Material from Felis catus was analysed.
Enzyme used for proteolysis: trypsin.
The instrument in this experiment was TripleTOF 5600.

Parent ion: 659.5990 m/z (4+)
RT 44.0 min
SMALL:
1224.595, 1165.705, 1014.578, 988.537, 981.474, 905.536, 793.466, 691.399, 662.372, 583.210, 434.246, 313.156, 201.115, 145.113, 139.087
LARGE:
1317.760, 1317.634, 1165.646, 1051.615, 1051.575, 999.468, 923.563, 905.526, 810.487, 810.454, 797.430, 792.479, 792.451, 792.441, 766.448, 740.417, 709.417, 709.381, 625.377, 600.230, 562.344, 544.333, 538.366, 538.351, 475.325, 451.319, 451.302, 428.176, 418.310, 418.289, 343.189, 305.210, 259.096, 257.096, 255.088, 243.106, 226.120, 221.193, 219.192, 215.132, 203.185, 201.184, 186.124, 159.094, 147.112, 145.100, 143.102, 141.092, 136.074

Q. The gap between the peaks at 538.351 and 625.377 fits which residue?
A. Here the gap is 87.026, a match for serine (S) with its residue mass of 87.032.

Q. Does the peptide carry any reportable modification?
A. Yes. The peptide carries the following: an iTRAQ 8-plex tag on the N-terminus and an iTRAQ 8-plex tag on K19.

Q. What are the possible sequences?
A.
1. [+304.2054]-IGSFTIQNVFPQSDGDSSK[+304.2054] [0.99]

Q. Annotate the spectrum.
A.
ion	m/z
cleaved tag	305.210
b(1)	418.289
internal PQSD	428.176
y(1)	451.319
b(2)	475.325
y(2)	538.351
b(3)-H2O	544.333
b(3)	562.344
y(3)	625.377
b(4)-H2O	691.399
b(4)	709.417
y(4)	740.417
b(5)-H2O	792.451
y(5)	797.430
b(5)	810.454
b(6)-H2O	905.536
b(6)	923.563
y(7)-H2O	981.474
b(7)	1051.615
b(8)	1165.646
y(9)	1224.595

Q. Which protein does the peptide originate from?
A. Heat shock protein family A (Hsp70) member 4 like (HSPA4L, A0ABI7XGG8), residues 589 to 607.

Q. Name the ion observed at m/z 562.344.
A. The ion b(3) accounts for m/z 562.344: the first 3 residues (IGS), charge 1+.